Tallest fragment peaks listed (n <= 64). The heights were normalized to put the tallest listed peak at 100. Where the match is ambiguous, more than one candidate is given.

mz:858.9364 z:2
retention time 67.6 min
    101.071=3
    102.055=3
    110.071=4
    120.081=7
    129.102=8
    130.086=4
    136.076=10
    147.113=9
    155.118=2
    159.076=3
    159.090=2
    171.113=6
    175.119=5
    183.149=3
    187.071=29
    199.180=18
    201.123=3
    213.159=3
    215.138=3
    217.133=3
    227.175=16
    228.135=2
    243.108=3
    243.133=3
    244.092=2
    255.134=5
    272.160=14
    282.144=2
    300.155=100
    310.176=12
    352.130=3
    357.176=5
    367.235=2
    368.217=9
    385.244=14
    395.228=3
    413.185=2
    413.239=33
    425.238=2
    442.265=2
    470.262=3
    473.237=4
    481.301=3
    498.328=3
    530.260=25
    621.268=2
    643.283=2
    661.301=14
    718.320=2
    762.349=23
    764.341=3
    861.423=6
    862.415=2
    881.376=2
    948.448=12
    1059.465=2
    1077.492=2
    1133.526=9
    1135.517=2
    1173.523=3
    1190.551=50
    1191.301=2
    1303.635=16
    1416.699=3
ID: GEILIGGQSVTMGYYK via the M+1 peak
Est. probability: 0.90
Modified residues: none
Calculated mass: 1714.8600 Da
Explained intensity: 83%
Cleavages seen: 13 of 15
Precursor neutral mass: 1715.858 Da (M+1 peak)
Residues the ladder does not order: G1-E2, G7-Q8
Matched peaks: 101.071 is immonium Q | 102.055 is immonium E | 129.102 is y1-H2O | 130.086 is y1-NH3 | 136.076 is immonium Y | 147.113 is y1 | 159.076 is a2 | 171.113 is internal IG | 187.071 is b2 | 199.180 is internal IL-CO | 201.123 is internal VT | 215.138 is internal EI-CO | 227.175 is internal IL | 228.135 is internal IGG | 243.108 is internal GGQ | 243.133 is internal EI | 272.160 is a3 | 282.144 is b3-H2O | 300.155 is b3 | 310.176 is y2 | 352.130 is internal MGY | 385.244 is a4 | 395.228 is b4-H2O | 413.239 is b4 | 473.237 is y3 | 530.260 is y4 | 661.301 is y5 | 762.349 is y6 | 861.423 is y7 | 948.448 is y8 | 1133.526 is y10 | 1173.523 is y11-NH3 | 1190.551 is y11 | 1303.635 is y12

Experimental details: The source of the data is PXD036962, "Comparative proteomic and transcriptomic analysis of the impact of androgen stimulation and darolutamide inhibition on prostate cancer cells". This one is from Homo sapiens. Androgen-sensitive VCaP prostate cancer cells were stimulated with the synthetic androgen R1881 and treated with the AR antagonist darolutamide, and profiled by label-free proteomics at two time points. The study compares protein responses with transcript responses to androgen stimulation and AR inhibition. Recorded for this sample: strain: VCaP; material: prostate cancer cell line. Digestion was done with trypsin. Spectra from Q Exactive Plus, fragmentation method HCD.